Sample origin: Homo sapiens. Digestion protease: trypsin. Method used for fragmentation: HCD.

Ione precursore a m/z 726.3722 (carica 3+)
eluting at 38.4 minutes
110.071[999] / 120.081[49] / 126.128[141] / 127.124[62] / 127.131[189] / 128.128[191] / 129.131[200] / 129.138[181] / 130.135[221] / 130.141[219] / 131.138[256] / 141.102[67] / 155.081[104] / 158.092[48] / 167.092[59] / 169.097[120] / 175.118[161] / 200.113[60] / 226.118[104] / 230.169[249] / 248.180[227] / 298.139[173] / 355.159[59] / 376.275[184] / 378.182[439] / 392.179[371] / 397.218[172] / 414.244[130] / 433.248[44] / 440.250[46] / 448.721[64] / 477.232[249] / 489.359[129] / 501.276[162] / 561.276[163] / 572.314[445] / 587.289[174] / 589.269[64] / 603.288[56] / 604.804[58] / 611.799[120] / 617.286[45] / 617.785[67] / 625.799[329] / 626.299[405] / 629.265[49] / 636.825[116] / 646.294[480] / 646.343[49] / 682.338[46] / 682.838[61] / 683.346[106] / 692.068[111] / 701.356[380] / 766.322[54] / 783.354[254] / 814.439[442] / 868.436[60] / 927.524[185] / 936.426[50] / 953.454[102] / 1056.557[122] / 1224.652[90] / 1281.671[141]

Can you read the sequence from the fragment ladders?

A neutral mass of 2176.095 Da follows from the precursor at m/z 726.3722 with charge 3+.

The y series goes from the C-terminus, and its starting value is water plus a proton (19.018):
y1 175.118: +156.100 = R
y ion 414.244: +239.126 = unidentified residues
y ion 501.276: +87.032 = S
y ion 572.314: +71.038 = A
y ion 701.356: +129.042 = E
y ion 814.439: +113.083 = L/I
y ion 927.524: +113.085 = L/I
y ion 1056.557: +129.033 = E
y ion 1224.652: +168.095 = possibly A + P (order not shown)
y ion 1281.671: +57.019 = G
How far from the last y ion to MH+? 895.43 = unidentified residues

Stepping through the b ions from the N-terminus, beginning from a proton (1.007):
b ion 200.113: +199.106 = possibly A + Q (order not shown)
b ion 589.269: +389.156 = unidentified residues
b ion 646.294: +57.025 = G
b ion 783.354: +137.060 = H
b ion 953.454: +170.100 = possibly A + V, or G + L/I (order not shown)

Across the two ladders, b 783.354 to the complement of y 1281.671: 113.08 = L/I

Combined: <199.106><389.156>GHLG<168.095>ELLEAS<239.126>R. These steps give only the mass of each gap. L = Leu or Ile.

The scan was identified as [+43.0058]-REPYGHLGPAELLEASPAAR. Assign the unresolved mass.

Gap 199.106 -> [+43.0058]-R (199.107)
Gap 389.156 -> EPY (389.159)
Gap 168.095 -> PA (168.090)
Gap 239.126 -> PAA (239.127)
The whole peptide comes to 2176.103 Da, against 2176.095 measured.

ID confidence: near certain
Interpreted peaks: 175.12 y_1; 414.24 y_4; 501.28 y_5; 572.31 y_6; 701.36 y_7; 814.44 y_8; 927.52 y_9; 1056.56 y_10; 1224.65 y_12; 1281.67 y_13; 200.11 b_1; 589.27 b_4; 646.29 b_5; 783.35 b_6; 392.18 b_6(2+); 448.72 b_7(2+); 953.45 b_8; 477.23 b_8(2+); 561.28 b_10(2+); 625.80 b_11(2+); 682.34 b_12(2+); 158.09 y_1-NH3; 397.22 y_4-NH3; 683.35 y_7-H2O; 629.27 b_5-NH3; 766.32 b_6-NH3; 936.43 b_8-NH3; 617.29 b_11-NH3(2+); 141.10 int(PA-CO); 155.08 int(GP); 169.10 int(PA); 226.12 int(GPA); 298.14 int(PAE); 355.16 int(GPAE); 110.07 immonium H; 617.79 b_11-NH3(2+) isotope; 626.30 b_11(2+) isotope; 682.84 b_12(2+) isotope